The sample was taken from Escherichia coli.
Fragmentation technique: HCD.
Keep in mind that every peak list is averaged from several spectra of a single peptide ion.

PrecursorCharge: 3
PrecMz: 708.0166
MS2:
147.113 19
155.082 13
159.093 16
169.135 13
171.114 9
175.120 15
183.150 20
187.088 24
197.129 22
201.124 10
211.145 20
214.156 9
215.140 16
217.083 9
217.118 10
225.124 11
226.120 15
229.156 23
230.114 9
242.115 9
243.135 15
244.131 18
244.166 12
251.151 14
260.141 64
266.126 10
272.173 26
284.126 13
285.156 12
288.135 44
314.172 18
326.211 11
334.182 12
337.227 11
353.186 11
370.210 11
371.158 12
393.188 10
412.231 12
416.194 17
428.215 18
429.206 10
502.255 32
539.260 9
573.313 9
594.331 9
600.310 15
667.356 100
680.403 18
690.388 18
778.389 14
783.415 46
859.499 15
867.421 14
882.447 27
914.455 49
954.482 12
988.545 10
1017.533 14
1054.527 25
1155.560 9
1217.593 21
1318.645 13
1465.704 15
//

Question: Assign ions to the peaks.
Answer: y1 +K at 147.113, y3 +HQ at 412.231, y6 +PGT at 667.356, y6^2+ at 334.182, y8 +SQ at 882.447, y10 +TA at 1054.527, y11 +Y at 1217.593, y12 +T at 1318.645, y13 +F at 1465.704, b2 +TW at 288.135, b3 +Q at 416.194, y7-NH3 at 778.389, a2 at 260.141, QLQ internal at 370.210, PGTH internal at 393.188, imm. W at 159.093

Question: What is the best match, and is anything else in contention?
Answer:
1) TWQLQFTYTASQPGTHQK | 99%

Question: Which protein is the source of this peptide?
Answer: Insertion element IS1 1 protein InsA (insA1, P0CF07), residues 38 to 55; the same sequence is also encoded elsewhere (other genes: 7).

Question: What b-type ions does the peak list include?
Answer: b2 and b3.

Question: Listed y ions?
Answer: y1, y3, y6, y8, y10, y11, y12 and y13.

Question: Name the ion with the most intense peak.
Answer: m/z 667.356 is due to y6, that is, the last 6 residues (PGTHQK), charge 1+.